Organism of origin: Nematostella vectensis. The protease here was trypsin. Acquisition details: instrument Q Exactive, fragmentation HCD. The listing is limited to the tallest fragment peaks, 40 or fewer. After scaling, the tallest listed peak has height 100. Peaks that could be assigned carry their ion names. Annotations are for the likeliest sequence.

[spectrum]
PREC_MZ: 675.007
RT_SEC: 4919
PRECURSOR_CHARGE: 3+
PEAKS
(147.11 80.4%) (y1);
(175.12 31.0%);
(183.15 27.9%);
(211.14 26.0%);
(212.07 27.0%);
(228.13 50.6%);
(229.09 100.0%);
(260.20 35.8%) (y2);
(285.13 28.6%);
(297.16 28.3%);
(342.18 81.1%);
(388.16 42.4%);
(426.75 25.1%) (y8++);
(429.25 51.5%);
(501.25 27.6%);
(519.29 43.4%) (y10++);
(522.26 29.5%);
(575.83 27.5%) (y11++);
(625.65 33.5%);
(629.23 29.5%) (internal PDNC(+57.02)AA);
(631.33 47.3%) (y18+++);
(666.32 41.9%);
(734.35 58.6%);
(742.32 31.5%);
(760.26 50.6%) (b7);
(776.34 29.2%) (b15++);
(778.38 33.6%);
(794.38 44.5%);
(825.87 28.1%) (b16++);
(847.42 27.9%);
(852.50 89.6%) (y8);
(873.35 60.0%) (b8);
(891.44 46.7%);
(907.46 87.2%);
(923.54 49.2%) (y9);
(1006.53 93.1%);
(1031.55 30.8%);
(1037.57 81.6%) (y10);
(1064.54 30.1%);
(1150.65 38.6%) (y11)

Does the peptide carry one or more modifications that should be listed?
Yes (carbamidomethylation on C5).

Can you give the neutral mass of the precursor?
With 1.00728 as the proton mass, (m/z − 1.00728) × 3 = 2021.999 Da.

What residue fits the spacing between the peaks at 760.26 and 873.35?
The observed gap, 113.09, agrees with the residue mass of leucine or isoleucine (L/I), 113.08.

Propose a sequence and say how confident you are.
1. MPDNC(+57.02)AAIINAGGHEVILK (99%)